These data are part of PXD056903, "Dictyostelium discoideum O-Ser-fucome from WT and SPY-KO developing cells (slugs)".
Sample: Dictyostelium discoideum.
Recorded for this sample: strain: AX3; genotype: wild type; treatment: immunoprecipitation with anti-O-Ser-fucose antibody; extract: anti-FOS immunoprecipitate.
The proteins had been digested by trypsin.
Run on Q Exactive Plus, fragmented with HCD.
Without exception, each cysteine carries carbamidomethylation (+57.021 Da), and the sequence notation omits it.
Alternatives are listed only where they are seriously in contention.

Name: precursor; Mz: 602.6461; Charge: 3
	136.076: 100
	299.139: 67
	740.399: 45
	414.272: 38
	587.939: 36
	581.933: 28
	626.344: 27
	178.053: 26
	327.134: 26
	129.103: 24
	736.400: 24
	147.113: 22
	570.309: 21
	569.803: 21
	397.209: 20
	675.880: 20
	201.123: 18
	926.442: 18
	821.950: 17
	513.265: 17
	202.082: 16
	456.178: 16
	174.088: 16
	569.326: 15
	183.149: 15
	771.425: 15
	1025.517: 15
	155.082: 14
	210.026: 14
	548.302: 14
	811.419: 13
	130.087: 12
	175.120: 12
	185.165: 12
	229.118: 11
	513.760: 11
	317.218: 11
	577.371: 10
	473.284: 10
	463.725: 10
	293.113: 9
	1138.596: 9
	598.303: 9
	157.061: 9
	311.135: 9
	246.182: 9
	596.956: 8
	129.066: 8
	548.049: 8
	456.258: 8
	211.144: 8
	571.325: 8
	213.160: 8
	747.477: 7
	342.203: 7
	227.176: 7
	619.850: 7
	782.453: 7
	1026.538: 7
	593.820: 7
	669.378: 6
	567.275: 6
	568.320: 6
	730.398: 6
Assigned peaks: immonium Y = 136.076, NS-28 internal = 174.088, y1 = 175.120, VI-28 internal = 185.165, EV-28 internal = 201.123, NS internal = 202.082, VI internal = 213.160, IL internal = 227.176, EV internal = 229.118, YE internal = 293.113, a2 = 299.139, b2 = 327.134, EVI internal = 342.203, y7-18(2+) = 397.209, b3 = 456.178, y4-17 = 456.258, y8(2+) = 463.725, y4 = 473.284, y9(2+) = 513.265, y10(2+) = 569.803, y10(2+) 13C = 570.309, y11(2+) = 626.344, y12(2+) = 675.880, y13(2+) = 740.399, y7 = 811.419, y8 = 926.442, y9 = 1025.517, y10 = 1138.596
Proposed sequence: YYEVILVDNSHNAIR, almost certain, 99%
Modifications: none | Elemental formula: C81H124N22O25 | Theoretical neutral mass: 1804.9108 Da | Error: +3.1 ppm | Share of listed intensity explained: 55% | Backbone bonds with an ion: 9 of 14 | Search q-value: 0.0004